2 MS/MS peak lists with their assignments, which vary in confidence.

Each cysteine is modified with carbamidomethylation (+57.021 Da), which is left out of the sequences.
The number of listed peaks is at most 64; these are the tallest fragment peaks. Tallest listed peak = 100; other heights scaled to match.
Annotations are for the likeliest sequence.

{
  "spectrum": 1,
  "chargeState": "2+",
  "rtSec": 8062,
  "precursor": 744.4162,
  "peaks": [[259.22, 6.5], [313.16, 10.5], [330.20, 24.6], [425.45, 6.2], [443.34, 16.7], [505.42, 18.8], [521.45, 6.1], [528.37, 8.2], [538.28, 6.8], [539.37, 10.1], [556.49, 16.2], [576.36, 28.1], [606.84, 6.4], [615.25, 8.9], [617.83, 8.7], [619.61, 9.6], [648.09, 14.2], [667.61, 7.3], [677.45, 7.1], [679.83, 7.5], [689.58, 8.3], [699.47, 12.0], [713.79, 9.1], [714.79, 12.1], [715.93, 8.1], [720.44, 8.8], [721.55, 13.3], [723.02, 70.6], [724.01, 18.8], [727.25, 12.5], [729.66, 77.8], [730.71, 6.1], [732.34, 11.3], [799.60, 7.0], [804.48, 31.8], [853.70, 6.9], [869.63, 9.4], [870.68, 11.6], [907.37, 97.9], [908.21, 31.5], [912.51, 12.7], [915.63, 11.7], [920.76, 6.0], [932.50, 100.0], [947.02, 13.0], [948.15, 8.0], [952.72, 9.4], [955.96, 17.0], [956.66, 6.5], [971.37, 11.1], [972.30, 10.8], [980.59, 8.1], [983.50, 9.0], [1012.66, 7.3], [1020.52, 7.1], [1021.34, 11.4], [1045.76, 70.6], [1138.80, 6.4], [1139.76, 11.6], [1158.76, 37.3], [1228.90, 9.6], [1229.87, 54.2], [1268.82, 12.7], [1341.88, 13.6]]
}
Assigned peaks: [(259.22, "b2"), (313.16, "b3-NH3"), (330.20, "b3"), (425.45, "b4-H2O"), (443.34, "b4"), (505.42, "y4"), (528.37, "a5"), (538.28, "b5-H2O"), (539.37, "b5-NH3"), (556.49, "b5"), (576.36, "y5"), (667.61, "b6-NH3"), (679.83, "y12++"), (689.58, "y6"), (799.60, "b7"), (804.48, "y7"), (912.51, "b8"), (915.63, "y8-NH3"), (932.50, "y8"), (983.50, "b9"), (1045.76, "y9"), (1158.76, "y10"), (1228.90, "b11"), (1229.87, "y11"), (1341.88, "b12")]
Leading candidate: [+43.0058]-SKALIQDIANMLK (confidence 50%); alternatively SK[+43.0058]ALIQDIANMLK (confidence 35%)
Localization is not certain.
Taxon: Bacillus subtilis

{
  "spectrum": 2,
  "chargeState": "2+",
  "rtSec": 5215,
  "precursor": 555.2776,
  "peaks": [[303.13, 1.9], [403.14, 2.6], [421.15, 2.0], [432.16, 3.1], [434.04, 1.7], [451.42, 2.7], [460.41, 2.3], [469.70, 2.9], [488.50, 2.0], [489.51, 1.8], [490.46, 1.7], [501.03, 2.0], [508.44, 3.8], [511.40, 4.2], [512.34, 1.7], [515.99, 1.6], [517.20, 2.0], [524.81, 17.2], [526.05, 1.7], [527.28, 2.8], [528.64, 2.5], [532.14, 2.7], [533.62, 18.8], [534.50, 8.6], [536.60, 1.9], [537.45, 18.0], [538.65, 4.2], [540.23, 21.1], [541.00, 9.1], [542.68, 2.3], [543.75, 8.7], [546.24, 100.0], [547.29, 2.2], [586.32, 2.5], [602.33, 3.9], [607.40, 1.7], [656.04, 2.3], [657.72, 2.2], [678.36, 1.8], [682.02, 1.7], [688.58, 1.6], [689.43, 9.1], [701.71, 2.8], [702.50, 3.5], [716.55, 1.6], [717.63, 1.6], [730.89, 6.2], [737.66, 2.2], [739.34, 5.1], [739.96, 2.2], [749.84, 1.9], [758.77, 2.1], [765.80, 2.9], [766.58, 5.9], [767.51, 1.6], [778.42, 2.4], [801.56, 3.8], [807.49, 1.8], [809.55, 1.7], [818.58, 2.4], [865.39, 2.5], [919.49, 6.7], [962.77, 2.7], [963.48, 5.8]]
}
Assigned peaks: [(403.14, "b3-H2O"), (432.16, "y4"), (460.41, "y9++"), (527.28, "y5-H2O"), (546.24, "p-H2O++"), (602.33, "y6"), (678.36, "b6"), (689.43, "y7"), (818.58, "y8"), (919.49, "y9"), (963.48, "b9")]
Leading candidate: [+43.0058]-FTESGLEGVK (confidence 90%)
Share of listed intensity explained: 39%; Taxon: Bacillus subtilis; Residues whose order the peaks leave open: G5-L6, E7-V9

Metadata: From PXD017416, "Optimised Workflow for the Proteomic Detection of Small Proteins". Sampled organism(s): Bacillus subtilis subsp. subtilis str. 168. Recorded for this sample: strain: 168 trp+; material: cells; extract: Lys-C digest; method: LTQ Orbitrap Elite, CID. Fragmentation | CID. Fragment tolerance: 0.5 m/z.